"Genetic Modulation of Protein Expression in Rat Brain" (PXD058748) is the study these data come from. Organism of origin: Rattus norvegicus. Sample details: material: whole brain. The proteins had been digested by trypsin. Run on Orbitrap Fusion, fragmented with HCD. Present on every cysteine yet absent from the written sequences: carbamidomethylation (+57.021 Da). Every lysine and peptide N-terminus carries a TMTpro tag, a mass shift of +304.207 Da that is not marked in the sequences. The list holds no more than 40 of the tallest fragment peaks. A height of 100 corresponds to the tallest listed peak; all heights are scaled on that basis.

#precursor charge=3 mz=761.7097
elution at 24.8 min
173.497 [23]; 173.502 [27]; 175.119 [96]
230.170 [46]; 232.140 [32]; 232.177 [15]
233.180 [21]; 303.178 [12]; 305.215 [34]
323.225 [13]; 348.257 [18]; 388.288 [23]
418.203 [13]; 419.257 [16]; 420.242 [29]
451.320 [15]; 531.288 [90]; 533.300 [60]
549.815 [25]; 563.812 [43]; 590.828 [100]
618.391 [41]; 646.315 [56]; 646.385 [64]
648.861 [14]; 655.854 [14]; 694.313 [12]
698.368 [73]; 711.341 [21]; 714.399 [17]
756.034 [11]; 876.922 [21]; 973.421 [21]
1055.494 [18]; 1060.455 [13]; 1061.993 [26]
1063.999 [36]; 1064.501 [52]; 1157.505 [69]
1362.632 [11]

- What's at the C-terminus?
  The residue is arginine (R).

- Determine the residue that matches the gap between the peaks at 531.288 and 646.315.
  Taking the difference yields 115.027, in agreement with aspartate (D), residue mass 115.027.

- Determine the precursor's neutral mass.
  2282.107 Da, calculated as (m/z − 1.00728) × 3.

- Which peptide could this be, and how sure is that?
  DCNKPSPDDDIQDR (confidence 99%)

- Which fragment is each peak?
  175.119 y1
305.215 cleaved tag
418.203 y3
420.242 b1
531.288 y4
563.812 b4++
646.315 y5
655.854 b6++
694.313 b3
756.034 prec-NH3+++
876.922 b10++
973.421 y8
1060.455 y9
1157.505 y10

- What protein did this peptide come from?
  Ceruloplasmin (Cp, P13635), residues 355 to 368.